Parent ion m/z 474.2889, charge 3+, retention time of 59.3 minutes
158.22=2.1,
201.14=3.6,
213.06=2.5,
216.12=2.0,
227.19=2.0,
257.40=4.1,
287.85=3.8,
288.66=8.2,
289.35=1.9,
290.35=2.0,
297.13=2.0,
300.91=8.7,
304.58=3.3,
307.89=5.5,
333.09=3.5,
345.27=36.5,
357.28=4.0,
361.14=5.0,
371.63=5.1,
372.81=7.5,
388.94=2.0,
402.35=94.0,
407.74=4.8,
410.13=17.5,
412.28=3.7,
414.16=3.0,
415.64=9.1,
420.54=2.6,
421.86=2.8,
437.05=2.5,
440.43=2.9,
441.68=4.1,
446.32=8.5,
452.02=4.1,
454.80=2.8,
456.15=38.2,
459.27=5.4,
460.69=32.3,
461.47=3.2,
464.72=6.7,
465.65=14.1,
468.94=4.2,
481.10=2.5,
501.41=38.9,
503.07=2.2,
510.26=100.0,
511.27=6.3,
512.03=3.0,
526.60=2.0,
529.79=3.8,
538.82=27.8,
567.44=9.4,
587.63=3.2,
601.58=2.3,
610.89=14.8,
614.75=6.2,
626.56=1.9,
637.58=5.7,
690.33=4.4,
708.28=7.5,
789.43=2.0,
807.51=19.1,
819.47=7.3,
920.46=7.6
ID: LSPPELAVLVGGLR (0.99)
Molecular formula: C65H113N17O18 | Precursor mass error: -0.1 ppm | Matched intensity: 58% | Measured neutral mass: 1419.845 Da
Ion assignments:
mz,ion
510.26,b10++
402.35,y4
501.41,y5
345.27,y3
460.69,b9++
538.82,b11++
807.51,b8
610.89,y12++
567.44,b12++
637.58,b6
201.14,b2
158.22,y1-NH3

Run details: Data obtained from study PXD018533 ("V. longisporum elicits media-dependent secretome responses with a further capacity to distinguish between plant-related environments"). The origin of the sample is Verticillium longisporum. Sample details: strain: Vl43; material: culture supernatant (exoproteome); medium: simulated xylem medium; time: 4 days in test medium after 4 days pre-culture. Protease: trypsin. Instrument used: LTQ Orbitrap Velos. Fragmentation used: CID. Fragment m/z values are accurate only to about 0.5.